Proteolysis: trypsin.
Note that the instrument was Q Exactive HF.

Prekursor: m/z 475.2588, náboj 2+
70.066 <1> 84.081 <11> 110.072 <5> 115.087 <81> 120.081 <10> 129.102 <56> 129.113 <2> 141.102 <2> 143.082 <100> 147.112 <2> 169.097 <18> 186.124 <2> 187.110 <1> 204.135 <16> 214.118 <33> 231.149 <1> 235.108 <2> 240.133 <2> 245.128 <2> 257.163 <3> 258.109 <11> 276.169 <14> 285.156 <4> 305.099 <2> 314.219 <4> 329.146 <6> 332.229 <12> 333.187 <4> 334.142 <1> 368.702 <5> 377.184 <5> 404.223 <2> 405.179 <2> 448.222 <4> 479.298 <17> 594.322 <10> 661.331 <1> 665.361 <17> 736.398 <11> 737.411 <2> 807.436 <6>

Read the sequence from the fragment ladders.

The precursor ion at m/z 475.2588 carries charge 2+, so its neutral mass is 948.503 Da.

Reading the y ions from the C-terminus, with water plus a proton (19.018) as the start:
y1 147.112: +128.094 = K
y2 204.135: +57.023 = G
y3 332.229: +128.094 = K
y4 479.298: +147.069 = F
y5 594.322: +115.024 = D
y6 665.361: +71.039 = A
y7 736.398: +71.037 = A
y8 807.436: +71.038 = A
Last y ion to MH+: 142.07 = perhaps A + A

b series from the N-terminal end, starting value H+ (1.007):
b2 143.082: +142.075 = perhaps A + A
b3 214.118: +71.036 = A
b4 285.156: +71.038 = A

These singly charged ions give only part of the sequence: {142.075}AAADFKGK.

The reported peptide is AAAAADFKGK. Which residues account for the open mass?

- AA: calculated 142.074, observed 142.075
Its calculated mass is 948.503 Da, and the precursor gives 948.503.

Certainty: 99%
Peak assignments: K-NH3 immonium = 84.081, a2 = 115.087, F immonium = 120.081, y1-H2O = 129.102, b2 = 143.082, y1 = 147.112, a3 = 186.124, y2-NH3 = 187.110, y2 = 204.135, b3 = 214.118, a4 = 257.163, internal-AAD = 258.109, internal-FK = 276.169, b4 = 285.156, y3-H2O = 314.219, internal-AAAD = 329.146, y3 = 332.229, y6²⁺ = 333.187, internal-ADF = 334.142, y7²⁺ = 368.702, y8²⁺ = 404.223, internal-AADF = 405.179, internal-DFKG = 448.222, y4 = 479.298, y5 = 594.322, y6 = 665.361, y7 = 736.398, y8 = 807.436